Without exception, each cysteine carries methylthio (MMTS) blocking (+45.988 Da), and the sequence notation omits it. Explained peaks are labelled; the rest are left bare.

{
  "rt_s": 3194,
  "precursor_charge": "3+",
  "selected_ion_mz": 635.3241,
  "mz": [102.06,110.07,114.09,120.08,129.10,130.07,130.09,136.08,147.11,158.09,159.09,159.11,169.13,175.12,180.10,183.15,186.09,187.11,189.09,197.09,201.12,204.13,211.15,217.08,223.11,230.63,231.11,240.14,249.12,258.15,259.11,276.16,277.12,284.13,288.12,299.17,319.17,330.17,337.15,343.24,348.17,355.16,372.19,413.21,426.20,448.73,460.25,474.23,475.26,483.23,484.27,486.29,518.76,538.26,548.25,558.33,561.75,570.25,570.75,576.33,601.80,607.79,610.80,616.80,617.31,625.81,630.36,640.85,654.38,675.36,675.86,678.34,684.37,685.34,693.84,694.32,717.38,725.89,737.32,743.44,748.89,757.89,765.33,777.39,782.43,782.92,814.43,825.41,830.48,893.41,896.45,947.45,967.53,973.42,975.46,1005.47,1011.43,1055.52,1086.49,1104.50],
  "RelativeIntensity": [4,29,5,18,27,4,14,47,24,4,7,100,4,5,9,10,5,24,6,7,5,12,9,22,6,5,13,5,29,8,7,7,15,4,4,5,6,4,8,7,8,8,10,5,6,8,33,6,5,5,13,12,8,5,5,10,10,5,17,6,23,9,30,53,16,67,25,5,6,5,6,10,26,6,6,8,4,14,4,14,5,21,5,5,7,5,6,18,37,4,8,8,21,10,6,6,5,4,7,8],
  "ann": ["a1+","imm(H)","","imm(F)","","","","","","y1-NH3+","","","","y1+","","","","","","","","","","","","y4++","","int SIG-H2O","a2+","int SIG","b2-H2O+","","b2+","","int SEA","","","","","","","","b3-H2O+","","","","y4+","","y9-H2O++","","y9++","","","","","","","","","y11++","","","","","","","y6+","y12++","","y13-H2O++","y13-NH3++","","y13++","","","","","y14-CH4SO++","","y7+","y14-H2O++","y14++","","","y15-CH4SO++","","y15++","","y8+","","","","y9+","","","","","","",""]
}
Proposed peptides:
1. EFIM(+15.99)SEALHSIGIPSTR, probability 99%
Chemical formula: C83H134N22O27S; Calculated mass: 1902.9509 Da; Mass error: -0.3 ppm; Matched intensity: 31%; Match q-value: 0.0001; Measured neutral mass: 1902.950 Da

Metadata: Sampled organism(s): Saccharomyces cerevisiae. Conditions of this sample: material: mitochondria; method: Orbitrap Exploris 480, DDA positive mode. Digestion was done with trypsin.